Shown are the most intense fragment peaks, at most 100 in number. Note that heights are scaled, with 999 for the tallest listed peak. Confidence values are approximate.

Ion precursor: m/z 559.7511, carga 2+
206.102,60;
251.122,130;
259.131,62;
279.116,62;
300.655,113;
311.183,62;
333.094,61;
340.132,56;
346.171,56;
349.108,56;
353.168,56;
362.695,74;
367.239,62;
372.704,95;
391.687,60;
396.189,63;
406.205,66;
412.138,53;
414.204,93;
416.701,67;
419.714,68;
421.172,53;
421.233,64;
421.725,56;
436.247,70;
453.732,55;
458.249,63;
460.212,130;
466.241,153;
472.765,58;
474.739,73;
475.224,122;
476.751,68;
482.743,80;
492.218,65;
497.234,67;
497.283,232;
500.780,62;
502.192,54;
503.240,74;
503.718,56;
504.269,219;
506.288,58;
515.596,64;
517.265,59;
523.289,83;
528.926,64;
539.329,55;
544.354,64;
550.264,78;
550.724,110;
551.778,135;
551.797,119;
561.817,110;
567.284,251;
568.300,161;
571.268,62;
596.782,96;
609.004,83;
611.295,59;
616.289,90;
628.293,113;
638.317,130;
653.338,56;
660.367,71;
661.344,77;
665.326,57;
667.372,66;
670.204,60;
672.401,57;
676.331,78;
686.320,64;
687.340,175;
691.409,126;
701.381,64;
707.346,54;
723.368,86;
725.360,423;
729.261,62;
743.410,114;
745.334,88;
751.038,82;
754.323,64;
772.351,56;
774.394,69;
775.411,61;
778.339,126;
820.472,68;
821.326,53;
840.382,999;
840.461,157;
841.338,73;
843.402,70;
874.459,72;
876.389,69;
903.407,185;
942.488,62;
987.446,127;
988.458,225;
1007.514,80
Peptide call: MFDSATYQR
Confidence in the match: 0.99
Modifications: none
Molecular formula: C48H71N13O16S
Bonds covered: 6 of 8
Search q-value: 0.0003
Stretches of unproven order: Y7-R9
Peak assignments:
251.122: a(2)
279.116: b(2)
421.172: int. FDSA
466.241: y(3)
550.264: y(4)-NH3
567.284: y(4)
638.317: y(5)
707.346: y(6)-H2O
725.360: y(6)
840.382: y(7)
987.446: y(8)

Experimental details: The sample derives from Phocaeicola dorei CL02T00C15. Conditions of this sample: strain: CL02T00C15; medium: SAB+ broth. The digestion used trypsin. The instrument was timsTOF Pro.